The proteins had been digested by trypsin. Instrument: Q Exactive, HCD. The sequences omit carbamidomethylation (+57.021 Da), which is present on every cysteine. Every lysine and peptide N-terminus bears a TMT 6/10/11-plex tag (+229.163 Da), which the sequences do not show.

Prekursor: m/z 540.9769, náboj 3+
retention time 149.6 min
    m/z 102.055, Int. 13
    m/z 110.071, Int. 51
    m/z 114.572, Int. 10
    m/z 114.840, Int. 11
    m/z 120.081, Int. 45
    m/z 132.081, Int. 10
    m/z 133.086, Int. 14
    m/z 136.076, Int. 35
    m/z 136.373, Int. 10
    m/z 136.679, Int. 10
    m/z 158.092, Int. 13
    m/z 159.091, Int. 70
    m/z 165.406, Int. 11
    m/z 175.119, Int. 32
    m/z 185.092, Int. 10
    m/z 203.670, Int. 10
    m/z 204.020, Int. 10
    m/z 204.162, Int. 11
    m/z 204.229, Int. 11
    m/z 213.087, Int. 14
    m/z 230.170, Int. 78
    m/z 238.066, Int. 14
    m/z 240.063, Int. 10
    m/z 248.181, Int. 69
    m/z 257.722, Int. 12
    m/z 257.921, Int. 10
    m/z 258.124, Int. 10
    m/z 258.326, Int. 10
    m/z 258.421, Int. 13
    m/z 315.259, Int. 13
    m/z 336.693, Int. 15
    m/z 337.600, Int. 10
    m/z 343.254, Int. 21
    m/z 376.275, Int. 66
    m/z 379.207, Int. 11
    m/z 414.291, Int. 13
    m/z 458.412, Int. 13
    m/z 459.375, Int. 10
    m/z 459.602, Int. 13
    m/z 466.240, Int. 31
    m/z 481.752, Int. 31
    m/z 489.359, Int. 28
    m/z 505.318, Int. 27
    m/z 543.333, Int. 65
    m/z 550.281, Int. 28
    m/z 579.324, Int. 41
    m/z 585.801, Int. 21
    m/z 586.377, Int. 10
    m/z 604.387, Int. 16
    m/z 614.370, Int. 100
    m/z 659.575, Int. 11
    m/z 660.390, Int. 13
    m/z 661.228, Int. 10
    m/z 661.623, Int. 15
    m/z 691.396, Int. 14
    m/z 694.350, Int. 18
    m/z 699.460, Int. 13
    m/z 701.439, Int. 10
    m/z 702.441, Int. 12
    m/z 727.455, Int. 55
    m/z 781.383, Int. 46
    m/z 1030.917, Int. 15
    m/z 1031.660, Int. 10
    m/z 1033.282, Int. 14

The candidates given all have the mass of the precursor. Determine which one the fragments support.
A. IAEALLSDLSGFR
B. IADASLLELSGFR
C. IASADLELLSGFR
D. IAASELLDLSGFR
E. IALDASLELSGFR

IAEALLSDLSGFR (A).

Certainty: near certain
Ions assigned:
614.37  b4+
230.17  intact tag
543.33  b3+
727.46  b5+
781.38  y7+
120.08  imm(F)
579.32  y5+
175.12  y1+
466.24  y4+
343.25  b1+
694.35  y6+
102.06  imm(E)
315.26  a1+
699.46  a5+
158.09  y1-NH3+
414.29  b2+
379.21  y3+
586.38  a4+